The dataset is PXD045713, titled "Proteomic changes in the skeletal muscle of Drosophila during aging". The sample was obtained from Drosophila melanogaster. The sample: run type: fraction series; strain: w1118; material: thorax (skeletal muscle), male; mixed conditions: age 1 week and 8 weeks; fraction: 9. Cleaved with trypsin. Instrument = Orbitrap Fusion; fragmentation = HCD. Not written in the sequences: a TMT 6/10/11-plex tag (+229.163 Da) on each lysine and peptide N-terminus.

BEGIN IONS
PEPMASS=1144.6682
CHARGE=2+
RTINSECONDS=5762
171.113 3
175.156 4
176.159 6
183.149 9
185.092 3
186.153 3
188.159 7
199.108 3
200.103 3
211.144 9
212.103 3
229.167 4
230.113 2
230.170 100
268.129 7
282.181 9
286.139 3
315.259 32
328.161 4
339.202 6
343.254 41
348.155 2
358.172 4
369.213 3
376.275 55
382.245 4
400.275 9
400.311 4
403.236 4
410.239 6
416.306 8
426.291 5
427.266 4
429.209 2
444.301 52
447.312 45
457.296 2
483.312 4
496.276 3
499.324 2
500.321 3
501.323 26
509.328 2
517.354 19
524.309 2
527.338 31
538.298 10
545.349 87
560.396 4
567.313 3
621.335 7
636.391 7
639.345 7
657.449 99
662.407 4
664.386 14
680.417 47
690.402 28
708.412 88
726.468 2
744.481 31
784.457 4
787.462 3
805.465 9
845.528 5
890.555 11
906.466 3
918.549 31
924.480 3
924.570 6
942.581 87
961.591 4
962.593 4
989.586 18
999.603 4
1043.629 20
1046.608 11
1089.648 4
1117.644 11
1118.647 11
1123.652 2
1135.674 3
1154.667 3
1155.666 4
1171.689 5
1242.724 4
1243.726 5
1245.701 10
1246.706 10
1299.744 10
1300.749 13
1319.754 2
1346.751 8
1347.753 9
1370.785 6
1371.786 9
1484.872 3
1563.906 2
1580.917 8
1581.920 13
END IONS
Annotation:
| m/z | ion |
|---|---|
| 376.275 | y1 +K |
| 447.312 | y2 +A |
| 560.396 | y3 +L |
| 657.449 | y4 +P |
| 744.481 | y5 +S |
| 845.528 | y6 +T |
| 942.581 | y7 +P |
| 1043.629 | y8 +T |
| 1171.689 | y9 +Q |
| 1242.724 | y10 +A |
| 1299.744 | y11 +G |
| 1370.785 | y12 +A |
| 1580.917 | y14 +PL |
| 343.254 | b1 +L |
| 444.301 | b2 +T |
| 545.349 | b3 +T |
| 708.412 | b4 +Y |
| 805.465 | b5 +P |
| 918.549 | b6 +L |
| 989.586 | b7 +A |
| 1046.608 | b8 +G |
| 1117.644 | b9 +A |
| 1245.701 | b10 +Q |
| 1346.751 | b11 +T |
| 726.468 | y5-18 |
| 924.570 | y7-18 |
| 1154.667 | y9-17 |
| 1563.906 | y14-17 |
| 426.291 | b2-18 |
| 527.338 | b3-18 |
| 690.402 | b4-18 |
| 315.259 | a1 |
| 416.306 | a2 |
| 517.354 | a3 |
| 680.417 | a4 |
| 890.555 | a6 |
| 961.591 | a7 |
| 1089.648 | a9 |
| 171.113 | internal TP-28 |
| 183.149 | internal PL-28 |
| 185.092 | internal SP |
| 199.108 | internal TP |
| 200.103 | internal AQ |
| 211.144 | internal PL |
| 212.103 | internal QT-18 |
| 230.113 | internal QT |
| 268.129 | internal PTS-18 |
| 282.181 | internal PLA |
| 286.139 | internal PTS |
| 328.161 | internal AGAQ |
| 339.202 | internal PLAG |
| 358.172 | internal GAQT |
| 369.213 | internal SPLA |
| 410.239 | internal PLAGA |
| 496.276 | internal PTSPL |
| 538.298 | internal PLAGAQ |
| 567.313 | internal PTSPLA |
| 230.170 | intact tag |
| 962.593 | a7 13C |
| 1118.647 | b9 13C |
| 1155.666 | y9-17 13C |
| 1243.726 | y10 13C |
| 1246.706 | b10 13C |
| 1300.749 | y11 13C |
| 1347.753 | b11 13C |
| 1371.786 | y12 13C |
| 1581.920 | y14 13C |
Matches:
1. LTTYPLAGAQTPTSPLAK, probability 0.99
Modified residues: only the fixed ones
Chemical formula: C99[13C]8H176N22[15N]2O30
Share of listed intensity explained: 88%
Bonds covered: 17 of 17
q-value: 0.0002
Observed mass: 2287.322 Da